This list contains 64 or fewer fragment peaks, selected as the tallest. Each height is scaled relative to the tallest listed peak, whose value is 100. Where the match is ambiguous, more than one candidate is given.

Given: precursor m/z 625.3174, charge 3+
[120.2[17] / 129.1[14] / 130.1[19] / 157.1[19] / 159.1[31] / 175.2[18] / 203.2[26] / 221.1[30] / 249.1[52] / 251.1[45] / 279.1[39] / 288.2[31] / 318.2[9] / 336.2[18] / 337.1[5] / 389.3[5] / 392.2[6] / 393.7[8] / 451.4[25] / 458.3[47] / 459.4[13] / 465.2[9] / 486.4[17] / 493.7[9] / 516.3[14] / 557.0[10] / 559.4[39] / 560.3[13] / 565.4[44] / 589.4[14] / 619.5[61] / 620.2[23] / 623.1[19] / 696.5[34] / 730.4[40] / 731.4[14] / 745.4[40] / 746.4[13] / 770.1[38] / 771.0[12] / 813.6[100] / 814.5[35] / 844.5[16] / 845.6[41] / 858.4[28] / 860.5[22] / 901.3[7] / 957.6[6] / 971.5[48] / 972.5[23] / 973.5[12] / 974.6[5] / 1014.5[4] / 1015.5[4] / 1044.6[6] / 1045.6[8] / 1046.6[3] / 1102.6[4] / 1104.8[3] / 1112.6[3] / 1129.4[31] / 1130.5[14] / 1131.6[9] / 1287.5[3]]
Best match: (-17.03)-QHSFFRDLDWTGLLR
Confidence in the match: confident
Alternative assignments: nothing close
Modified residues: cyclisation to pyroglutamate on the N-terminus
Chemical formula: C87H124N24O23
Share of listed intensity explained: 59%
Peak identities:
120.2: immonium F
157.1: y1-H2O
159.1: immonium W
175.2: y1
221.1: a2
249.1: b2
288.2: y2
318.2: b3-H2O
336.2: b3
393.7: b6^2+
451.4: b7^2+
458.3: y4
459.4: y4 M+1
465.2: b4-H2O
559.4: y5
560.3: y5 M+1
565.4: b9^2+
619.5: prec-H2O^3+
623.1: y10^2+
696.5: y11^2+
745.4: y6
746.4: y6 M+1
770.1: y12^2+
813.6: y13^2+
860.5: y7
901.3: b7
1014.5: b8
1129.4: b9
1130.5: b9 M+1

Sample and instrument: The sample derives from Mus musculus. The sample: strain: Swiss; material: brain synaptic membrane fraction; time: postnatal day 15. The digestion used trypsin. Fragmentation: HCD; instrument: Orbitrap Fusion. Fragment tolerance: 0.5 m/z.